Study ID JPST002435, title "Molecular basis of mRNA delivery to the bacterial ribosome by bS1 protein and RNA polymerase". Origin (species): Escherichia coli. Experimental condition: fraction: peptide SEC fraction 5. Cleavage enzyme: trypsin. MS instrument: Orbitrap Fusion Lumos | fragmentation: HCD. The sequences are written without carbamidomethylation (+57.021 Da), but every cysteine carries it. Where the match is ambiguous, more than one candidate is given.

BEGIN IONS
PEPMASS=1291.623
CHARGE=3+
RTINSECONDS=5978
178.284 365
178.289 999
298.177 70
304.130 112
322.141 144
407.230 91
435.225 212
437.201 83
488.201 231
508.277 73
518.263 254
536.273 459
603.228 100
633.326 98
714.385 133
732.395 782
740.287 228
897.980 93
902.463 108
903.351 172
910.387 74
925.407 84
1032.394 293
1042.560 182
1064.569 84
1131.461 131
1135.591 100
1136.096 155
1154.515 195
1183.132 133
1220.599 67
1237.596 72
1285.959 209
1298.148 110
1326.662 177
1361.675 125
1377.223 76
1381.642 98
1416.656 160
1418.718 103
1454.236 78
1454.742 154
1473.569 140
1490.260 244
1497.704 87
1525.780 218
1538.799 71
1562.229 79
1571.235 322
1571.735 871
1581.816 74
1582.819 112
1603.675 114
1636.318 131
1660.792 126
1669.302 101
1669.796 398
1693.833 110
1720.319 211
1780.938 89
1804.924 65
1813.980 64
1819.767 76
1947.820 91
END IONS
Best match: ASYITPVPGGVGPMTVATLIENTLQACVEYHDPQDE
Confidence: strong
Molecular formula: C169H262N42O58S2 | Matched intensity: 49% | Neutral mass: 3871.847 Da
Marked peaks:
298.177,TPV internal
304.130,b3-H2O
322.141,b3
407.230,a4
435.225,b4
488.201,y4
508.277,a5
518.263,b5-H2O
536.273,b5
603.228,y5
633.326,b6
714.385,b7-H2O
732.395,b7
740.287,y6
903.351,y7
1032.394,y8
1042.560,b11
1131.461,y9
1473.569,y12-NH3
1562.229,y29-H2O²⁺
1571.235,y29²⁺
1571.735,y29²⁺+i
1603.675,y13
1660.792,y31-NH3²⁺
1669.302,y31²⁺
1947.820,y16